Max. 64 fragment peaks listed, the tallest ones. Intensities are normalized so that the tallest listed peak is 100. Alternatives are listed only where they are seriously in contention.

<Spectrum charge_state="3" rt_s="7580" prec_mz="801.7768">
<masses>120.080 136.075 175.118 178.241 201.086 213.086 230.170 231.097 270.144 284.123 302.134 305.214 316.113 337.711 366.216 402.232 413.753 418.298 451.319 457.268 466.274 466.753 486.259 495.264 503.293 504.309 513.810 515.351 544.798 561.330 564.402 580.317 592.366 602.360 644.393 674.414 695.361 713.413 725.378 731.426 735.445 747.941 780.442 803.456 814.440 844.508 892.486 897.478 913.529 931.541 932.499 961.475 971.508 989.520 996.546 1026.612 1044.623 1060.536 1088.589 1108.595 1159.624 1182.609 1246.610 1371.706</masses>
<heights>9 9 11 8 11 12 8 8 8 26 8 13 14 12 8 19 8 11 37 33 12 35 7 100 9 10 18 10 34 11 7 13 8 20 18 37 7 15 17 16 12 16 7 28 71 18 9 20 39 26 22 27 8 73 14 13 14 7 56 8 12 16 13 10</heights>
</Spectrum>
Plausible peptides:
1. (tmtpro)-PIESLSLIDAVM(ox)PDVVQTR	0.95
Modified residues: a TMTpro tag on the N-terminus and oxidation on M12 | Precursor error: +1.4 ppm | Bond coverage: 13 of 18 | Measured neutral mass: 2402.309 Da | Order not fixed by the main ion series: P1-I2, D9-A10, P13-D14, V16-T18
Labelled peaks: {"y1": 175.118, "tag ion": 305.214, "y4": 503.293, "b2": 515.351, "y5": 602.360, "b3": 644.393, "b4-H2O": 713.413, "b4": 731.426, "precursor-CH4SO 3+": 780.442, "y7": 814.440, "b5": 844.508, "y8-CH4SO": 897.478, "b6-H2O": 913.529, "b6": 931.541, "y8": 961.475, "y9-CH4SO": 996.546, "b7-H2O": 1026.612, "b7": 1044.623, "y9": 1060.536, "y11-CH4SO": 1182.609, "y11": 1246.610}

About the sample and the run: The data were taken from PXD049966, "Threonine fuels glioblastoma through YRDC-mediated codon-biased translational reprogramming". The sample derives from Homo sapiens. The sample: strain: GSC456; material: glioblastoma stem cells; health: glioblastoma; fraction: 04. Proteins were subjected to digestion with trypsin. Acquisition: HCD on Orbitrap Fusion Lumos.